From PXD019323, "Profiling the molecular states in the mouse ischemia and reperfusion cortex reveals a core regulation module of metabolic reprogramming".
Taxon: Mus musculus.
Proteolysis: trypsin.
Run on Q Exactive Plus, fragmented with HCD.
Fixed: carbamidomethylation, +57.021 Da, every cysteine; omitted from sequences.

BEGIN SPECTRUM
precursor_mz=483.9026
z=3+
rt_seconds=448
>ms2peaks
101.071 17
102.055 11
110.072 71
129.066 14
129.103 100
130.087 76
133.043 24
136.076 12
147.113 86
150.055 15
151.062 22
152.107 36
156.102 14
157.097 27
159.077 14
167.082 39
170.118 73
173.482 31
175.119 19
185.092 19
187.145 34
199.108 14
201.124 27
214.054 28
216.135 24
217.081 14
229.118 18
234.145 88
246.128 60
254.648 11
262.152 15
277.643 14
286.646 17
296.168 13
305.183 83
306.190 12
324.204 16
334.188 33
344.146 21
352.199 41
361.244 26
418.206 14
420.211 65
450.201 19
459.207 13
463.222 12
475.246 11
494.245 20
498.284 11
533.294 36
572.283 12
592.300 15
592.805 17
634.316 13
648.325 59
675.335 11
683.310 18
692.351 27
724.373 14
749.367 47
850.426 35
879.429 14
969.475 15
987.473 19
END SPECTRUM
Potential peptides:
  TM(+15.99)K(+86.04)HTTDLDASK (high, 90%)
Formula: C59H100N16O24S | Precursor mass error: +2.9 ppm | Share of listed intensity explained: 59% | Backbone bonds with an ion: 9 of 11 | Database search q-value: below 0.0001 | Organism: Mus musculus
What each peak is: 129.10 -> y1-H2O, 234.15 -> y2, 147.11 -> y1, 305.18 -> y3, 130.09 -> y1-NH3, 110.07 -> immonium H, 420.21 -> y4, 648.33 -> y6, 749.37 -> y7, 352.20 -> int(K(+86.04)H), 533.29 -> y5, 850.43 -> y8, 201.12 -> int(DL-CO), 216.14 -> y2-H2O, 344.15 -> int(DLD), 494.25 -> y9(2+), 185.09 -> b2-CH4SO, 987.47 -> y9, 450.20 -> b7-H2O(2+), 683.31 -> b5-H2O, 229.12 -> int(DL), 592.81 -> y10-NH3(2+), 324.20 -> int(K(+86.04)H-CO), 592.30 -> y10-H2O(2+), 969.48 -> y9-H2O, 159.08 -> int(AS), 217.08 -> int(TD), 459.21 -> b7(2+), 463.22 -> b3